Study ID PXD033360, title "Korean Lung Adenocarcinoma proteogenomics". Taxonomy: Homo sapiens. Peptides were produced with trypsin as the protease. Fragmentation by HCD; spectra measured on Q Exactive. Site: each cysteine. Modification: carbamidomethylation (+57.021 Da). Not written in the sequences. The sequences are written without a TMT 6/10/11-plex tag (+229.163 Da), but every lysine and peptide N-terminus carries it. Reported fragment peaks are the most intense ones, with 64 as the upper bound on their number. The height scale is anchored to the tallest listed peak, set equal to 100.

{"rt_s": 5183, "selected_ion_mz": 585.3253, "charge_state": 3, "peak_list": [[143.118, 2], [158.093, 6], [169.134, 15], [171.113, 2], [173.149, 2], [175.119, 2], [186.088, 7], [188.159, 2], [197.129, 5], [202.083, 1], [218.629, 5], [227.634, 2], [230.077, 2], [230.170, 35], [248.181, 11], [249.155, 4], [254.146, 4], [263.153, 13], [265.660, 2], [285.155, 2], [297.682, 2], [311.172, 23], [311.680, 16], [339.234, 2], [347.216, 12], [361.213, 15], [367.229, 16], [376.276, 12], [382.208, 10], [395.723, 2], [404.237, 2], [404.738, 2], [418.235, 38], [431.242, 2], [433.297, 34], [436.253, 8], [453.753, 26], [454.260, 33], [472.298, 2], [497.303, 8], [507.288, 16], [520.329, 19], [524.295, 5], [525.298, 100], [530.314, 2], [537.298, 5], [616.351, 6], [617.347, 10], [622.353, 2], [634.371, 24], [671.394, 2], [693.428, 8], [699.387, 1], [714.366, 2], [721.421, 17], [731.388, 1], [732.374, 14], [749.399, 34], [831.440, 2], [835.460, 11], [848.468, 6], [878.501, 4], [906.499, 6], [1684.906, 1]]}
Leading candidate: HSAPVNAVDNSGK
Confidence: secure
Formula: C69[13C]8H126N20[15N]2O24
Calculated monoisotopic mass: 1752.9524 Da
Bonds covered: 12 of 12
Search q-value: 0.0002
Source protein: Serine/threonine-protein phosphatase 6 regulatory ankyrin repeat subunit B (ANKRD44, Q8N8A2)
Residues: 861-873
Protein's organism: Homo sapiens
Residues the ladder does not order: none
Annotation:
- 143.12: int. AV-CO
- 158.09: int. NA-CO
- 169.13: int. PV-CO
- 171.11: int. AV
- 186.09: int. NA
- 197.13: int. PV
- 202.08: int. NS
- 218.63: b2-H2O^2
- 227.63: b2^2
- 230.08: int. DN
- 230.17: intact tag
- 254.15: b3-H2O^2
- 263.15: b3^2
- 285.16: int. VNA
- 311.17: int. PVN
- 311.68: b4^2
- 339.23: a1
- 361.21: b5^2
- 367.23: b1
- 376.28: y1
- 382.21: int. APVN
- 418.24: b6^2
- 433.30: y2
- 436.25: b2-H2O
- 453.75: b7^2
- 454.26: b2
- 497.30: a3
- 507.29: b3-H2O
- 520.33: y3
- 525.30: b3
- 617.35: y4-NH3
- 622.35: b4
- 634.37: y4
- 693.43: a5
- 721.42: b5
- 731.39: y5-H2O
- 732.37: y5-NH3
- 749.40: y5
- 831.44: y6-NH3
- 835.46: b6
- 848.47: y6
- 878.50: a7
- 906.50: b7